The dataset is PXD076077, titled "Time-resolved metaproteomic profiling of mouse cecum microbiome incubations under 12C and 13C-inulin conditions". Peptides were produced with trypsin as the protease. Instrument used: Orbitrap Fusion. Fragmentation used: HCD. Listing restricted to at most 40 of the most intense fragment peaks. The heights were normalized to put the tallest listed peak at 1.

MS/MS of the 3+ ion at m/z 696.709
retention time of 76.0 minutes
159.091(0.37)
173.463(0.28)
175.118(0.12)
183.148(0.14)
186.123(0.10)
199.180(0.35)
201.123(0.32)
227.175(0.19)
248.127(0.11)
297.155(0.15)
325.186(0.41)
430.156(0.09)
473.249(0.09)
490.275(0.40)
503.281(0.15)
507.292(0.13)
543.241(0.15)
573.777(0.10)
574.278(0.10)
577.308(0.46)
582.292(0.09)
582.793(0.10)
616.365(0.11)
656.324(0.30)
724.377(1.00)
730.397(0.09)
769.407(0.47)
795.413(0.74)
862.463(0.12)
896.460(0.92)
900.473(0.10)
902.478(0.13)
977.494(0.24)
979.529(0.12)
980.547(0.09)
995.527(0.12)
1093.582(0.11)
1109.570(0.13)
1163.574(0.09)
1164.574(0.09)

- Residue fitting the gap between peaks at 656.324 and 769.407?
  The gap comes to 113.083. The residue that fits is leucine or isoleucine (L/I), residue mass 113.084.

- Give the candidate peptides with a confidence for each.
  ILDGEQLPINVTAFSPAFR (99%)

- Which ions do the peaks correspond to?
  175.118 y1
490.275 y4
577.308 y5
724.377 y6
795.413 y7
896.460 y8
995.527 y9
1109.570 y10
227.175 b2
656.324 b6
769.407 b7
1093.582 b10
473.249 y4-NH3
199.180 a2
201.123 internal-VT
325.186 internal-PIN
430.156 internal-DGEQ

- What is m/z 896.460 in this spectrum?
  The ion observed at m/z 896.460 is y8. It represents the last 8 residues (TAFSPAFR), charge 1+.

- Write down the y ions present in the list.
  y1, y4, y5, y6, y7, y8, y9 and y10.